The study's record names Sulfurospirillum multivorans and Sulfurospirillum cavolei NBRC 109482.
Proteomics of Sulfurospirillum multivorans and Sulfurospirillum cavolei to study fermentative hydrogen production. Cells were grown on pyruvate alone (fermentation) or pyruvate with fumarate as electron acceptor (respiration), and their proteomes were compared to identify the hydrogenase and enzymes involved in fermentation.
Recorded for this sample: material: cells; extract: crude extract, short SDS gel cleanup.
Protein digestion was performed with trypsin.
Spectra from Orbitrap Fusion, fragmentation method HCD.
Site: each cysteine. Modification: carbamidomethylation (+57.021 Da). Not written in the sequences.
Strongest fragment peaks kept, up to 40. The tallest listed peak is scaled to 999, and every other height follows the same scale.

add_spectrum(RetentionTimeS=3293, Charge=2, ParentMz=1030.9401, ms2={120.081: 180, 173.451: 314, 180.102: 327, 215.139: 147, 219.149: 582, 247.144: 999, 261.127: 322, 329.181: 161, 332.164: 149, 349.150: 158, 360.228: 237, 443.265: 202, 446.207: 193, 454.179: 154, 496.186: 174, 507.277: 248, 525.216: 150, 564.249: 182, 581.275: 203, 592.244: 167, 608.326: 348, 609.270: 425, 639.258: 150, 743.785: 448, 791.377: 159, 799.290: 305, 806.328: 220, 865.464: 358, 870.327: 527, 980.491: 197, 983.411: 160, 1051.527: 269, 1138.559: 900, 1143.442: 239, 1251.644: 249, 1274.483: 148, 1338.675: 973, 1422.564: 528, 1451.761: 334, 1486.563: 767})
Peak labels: 454.179: y3 +CM(ox)K; 525.216: y4 +A; 639.258: y5 +N; 799.290: y6 +C; 870.327: y7 +A; 983.411: y8 +I; 1143.442: y9 +C; 1274.483: y10 +M; 1486.563: y12 +PD; 743.785: y12^2; 247.144: b2 +FV; 360.228: b3 +I; 806.328: y7-CH4SO; 1422.564: y12-CH4SO; 443.265: b4-H2O; 219.149: a2; 215.139: internal IT; 329.181: internal ITN; 120.081: immonium F
Likeliest peptide: FVITNPDMCIACNACM(ox)K
Probability correct: 0.99
Mods: oxidation on M16; Molecular formula: C84H137N23O27S5; Calculated monoisotopic mass: 2059.8658 Da; Matched intensity: 49%; Backbone bonds with an ion: 11 of 16; Species: Sulfurospirillum multivorans
Likely co-fragmented peptide: LM(ox)ANYISISADGTVTGTTTK, 2+, precursor 1030.52. Ions: 261.127: b2; 332.164: b3; 446.207: b4; 507.277: y5; 608.326: y6; 609.270: b5; 865.464: y9; 980.491: y10; 1051.527: y11; 1138.559: y12; 1251.644: y13; 1338.675: y14; 1451.761: y15